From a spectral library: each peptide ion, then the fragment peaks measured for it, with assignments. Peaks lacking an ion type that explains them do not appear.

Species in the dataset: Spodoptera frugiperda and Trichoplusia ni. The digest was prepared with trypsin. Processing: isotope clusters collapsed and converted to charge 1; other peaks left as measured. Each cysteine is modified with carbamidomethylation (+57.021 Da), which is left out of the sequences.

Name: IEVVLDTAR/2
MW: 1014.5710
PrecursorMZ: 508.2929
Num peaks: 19
158.092 5 y_1-NH3
171.149 14 int(VV-CO)
175.119 26 y_1
199.144 8 int(VV)
215.139 79 a_2
243.134 100 b_2
246.157 4 y_2
328.188 6 int(EVV)
330.174 5 y_3-NH3
342.203 16 b_3
347.204 52 y_3
445.206 5 y_4-NH3
462.231 22 y_4
558.291 4 y_5-NH3
575.315 50 y_5
674.382 54 y_6
773.452 85 y_7
884.484 7 y_8-H2O
902.494 28 y_8
Probability correct: 0.99